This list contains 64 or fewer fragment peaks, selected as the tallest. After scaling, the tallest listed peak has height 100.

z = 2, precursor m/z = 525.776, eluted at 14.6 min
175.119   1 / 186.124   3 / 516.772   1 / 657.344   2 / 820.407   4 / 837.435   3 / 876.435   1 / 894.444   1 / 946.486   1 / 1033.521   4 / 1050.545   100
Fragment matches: 175.119 [y1 +R]; 837.435 [y7]; 876.435 [b8]; 657.344 [y6-NH3]; 820.407 [y7-NH3]; 186.124 [a2]; 516.772 [parent-H2O++]; 1050.545 [parent]
Likeliest peptide: NVYGSAQRR (confidence 0.90)
Mods: none
Matched intensity: 95%
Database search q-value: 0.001
Protein: Heterogeneous nuclear ribonucleoprotein U-like protein 1 (HNRNPUL1, Q9BUJ2)
Residues: 508-516

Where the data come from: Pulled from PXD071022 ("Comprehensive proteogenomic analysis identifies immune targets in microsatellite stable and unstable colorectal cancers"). Species: Homo sapiens. Recorded for this sample: material: primary tumor tissue (colon); clinical group: colorectal adenocarcinoma; extract: HLA class I peptides (W6/32 immunoprecipitation). Measurement was carried out with no protease digestion. Instrument used: Orbitrap Ascend.